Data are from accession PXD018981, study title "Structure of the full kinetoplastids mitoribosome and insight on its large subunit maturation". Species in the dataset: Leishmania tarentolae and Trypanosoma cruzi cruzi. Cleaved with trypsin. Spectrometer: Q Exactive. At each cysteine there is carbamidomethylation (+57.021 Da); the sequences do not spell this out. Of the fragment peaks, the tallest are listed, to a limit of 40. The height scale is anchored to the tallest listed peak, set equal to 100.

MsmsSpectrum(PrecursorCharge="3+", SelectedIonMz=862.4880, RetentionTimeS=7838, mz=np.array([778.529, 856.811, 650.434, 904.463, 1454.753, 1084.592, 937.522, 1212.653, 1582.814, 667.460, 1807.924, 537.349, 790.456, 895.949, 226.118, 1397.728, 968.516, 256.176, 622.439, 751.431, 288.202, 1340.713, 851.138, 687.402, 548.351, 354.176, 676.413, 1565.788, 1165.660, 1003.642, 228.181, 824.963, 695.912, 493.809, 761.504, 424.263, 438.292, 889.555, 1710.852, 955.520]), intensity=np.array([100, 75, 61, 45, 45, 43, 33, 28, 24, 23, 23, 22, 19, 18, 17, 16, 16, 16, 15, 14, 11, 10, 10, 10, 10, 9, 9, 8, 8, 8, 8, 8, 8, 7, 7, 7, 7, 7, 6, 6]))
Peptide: RVPALLKPQQGGQQFFNQFLIR
Confidence: 0.99
Modified residues: none; Chemical formula: C120H189N35O29; Calculated mass: 2584.4390 Da; Precursor error: +1.2 ppm; Matched intensity: 93%; Precursor neutral mass: 2584.442 Da; Order not fixed by the main ion series: R1-V2, P3-A4, F19-L20, I21-R22
Annotation: 288.202 y2, 548.351 y4, 676.413 y5, 790.456 y6, 937.522 y7, 1084.592 y8, 1212.653 y9, 1340.713 y10, 1397.728 y11, 1454.753 y12, 1582.814 y13, 1710.852 y14, 1807.924 y15, 904.463 y15++, 968.516 y16++, 256.176 b2, 424.263 b4, 537.349 b5, 650.434 b6, 778.529 b7, 438.292 b8++, 1003.642 b9, 687.402 b13++, 751.431 b14++, 824.963 b15++, 955.520 b17++, 1565.788 y13-NH3, 895.949 y15-NH3++, 761.504 b7-NH3, 493.809 b9-NH3++, 228.181 a2, 622.439 a6, 856.811 precursor-NH3+++, 226.118 internal PQ, 354.176 internal PQQ